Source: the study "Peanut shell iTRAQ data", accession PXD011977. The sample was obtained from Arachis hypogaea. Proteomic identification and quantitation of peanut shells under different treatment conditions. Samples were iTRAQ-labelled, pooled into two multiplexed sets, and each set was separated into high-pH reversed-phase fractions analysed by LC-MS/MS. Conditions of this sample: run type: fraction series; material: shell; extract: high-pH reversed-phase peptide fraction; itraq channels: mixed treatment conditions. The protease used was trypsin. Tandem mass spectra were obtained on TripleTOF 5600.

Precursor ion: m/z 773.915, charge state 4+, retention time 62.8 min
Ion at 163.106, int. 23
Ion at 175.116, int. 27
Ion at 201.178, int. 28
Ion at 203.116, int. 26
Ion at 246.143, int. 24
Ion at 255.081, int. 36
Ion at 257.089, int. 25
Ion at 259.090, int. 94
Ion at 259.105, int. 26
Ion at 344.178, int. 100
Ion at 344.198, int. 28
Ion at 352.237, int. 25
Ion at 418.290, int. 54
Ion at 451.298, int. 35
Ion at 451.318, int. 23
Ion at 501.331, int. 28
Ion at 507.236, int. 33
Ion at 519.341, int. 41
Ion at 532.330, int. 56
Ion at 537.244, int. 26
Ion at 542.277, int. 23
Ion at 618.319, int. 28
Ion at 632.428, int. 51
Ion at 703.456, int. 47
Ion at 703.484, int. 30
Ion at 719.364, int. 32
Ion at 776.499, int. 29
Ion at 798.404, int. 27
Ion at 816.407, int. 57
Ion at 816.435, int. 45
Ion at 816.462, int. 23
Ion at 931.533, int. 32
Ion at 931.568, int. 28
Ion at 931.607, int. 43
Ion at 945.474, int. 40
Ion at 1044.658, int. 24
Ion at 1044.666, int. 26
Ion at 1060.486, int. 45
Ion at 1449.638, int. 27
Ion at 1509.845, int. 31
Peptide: (+304.21)-LTIAVELVSNPSIIFMDEPTSGLDAR (likely); or (+304.21)-LTIAVELVANPSIIFM(+15.99)DEPTSGLDAR (long shot)
The evidence is split between these peptides.
Ions assigned, taking the likeliest candidate: 175.116 = y1 | 618.319 = y6 | 719.364 = y7 | 816.407 = y8 | 945.474 = y9 | 1060.486 = y10 | 418.290 = b1 | 519.341 = b2 | 632.428 = b3 | 703.456 = b4 | 931.568 = b6 | 1044.658 = b7 | 798.404 = y8-H2O | 501.331 = b2-H2O